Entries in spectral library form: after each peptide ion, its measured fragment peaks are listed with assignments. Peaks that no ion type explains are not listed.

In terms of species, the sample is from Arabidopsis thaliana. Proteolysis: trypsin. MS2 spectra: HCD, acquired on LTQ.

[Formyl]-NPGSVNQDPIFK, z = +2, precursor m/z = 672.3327
pico 120.080 intens. 78 "imm F"
pico 129.102 intens. 89 "y1-18"
pico 130.086 intens. 31 "y1-17"
pico 147.112 intens. 56 "y1"
pico 212.103 intens. 17 "a2"
pico 224.103 intens. 15 "internal PGS-18"
pico 240.096 intens. 40 "b2"
pico 242.112 intens. 13 "internal PGS"
pico 280.093 intens. 16 "b3-17"
pico 294.180 intens. 53 "y2"
pico 297.118 intens. 41 "b3"
pico 326.171 intens. 11 "internal DPI"
pico 366.138 intens. 52 "b4-18"
pico 384.150 intens. 10 "b4"
pico 465.209 intens. 13 "b5-18"
pico 504.315 intens. 100 "y4"
pico 601.315 intens. 14 "y11(2+)"
pico 619.344 intens. 13 "y5"
pico 730.374 intens. 11 "y6-17"
pico 747.405 intens. 14 "y6"
pico 844.411 intens. 10 "y7-17"
pico 861.448 intens. 47 "y7"
pico 960.515 intens. 22 "y8"
pico 1047.550 intens. 17 "y9"
pico 1104.561 intens. 10 "y10"
Reliability: 0.90